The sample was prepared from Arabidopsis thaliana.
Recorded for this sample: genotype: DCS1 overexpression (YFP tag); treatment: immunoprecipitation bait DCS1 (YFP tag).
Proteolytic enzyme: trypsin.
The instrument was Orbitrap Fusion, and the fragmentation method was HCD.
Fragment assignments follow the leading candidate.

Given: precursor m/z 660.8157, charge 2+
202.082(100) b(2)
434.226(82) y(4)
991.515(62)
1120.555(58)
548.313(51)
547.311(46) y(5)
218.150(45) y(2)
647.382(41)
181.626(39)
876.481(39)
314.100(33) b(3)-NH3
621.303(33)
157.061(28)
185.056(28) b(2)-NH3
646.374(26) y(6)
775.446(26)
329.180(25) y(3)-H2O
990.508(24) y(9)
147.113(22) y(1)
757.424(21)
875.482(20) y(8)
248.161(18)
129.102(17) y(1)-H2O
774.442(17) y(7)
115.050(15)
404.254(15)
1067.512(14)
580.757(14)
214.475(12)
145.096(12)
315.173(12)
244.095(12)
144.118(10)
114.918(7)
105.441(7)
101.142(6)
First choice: SNEDTQVLSEAK
Match confidence: 99%
Formula: C53H89N15O24; Theoretical neutral mass: 1319.6205 Da; Error: -2.8 ppm; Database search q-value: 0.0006; Cleavage: one end was not made by the enzyme; Residues the ladder does not order: S1-N2, S9-E10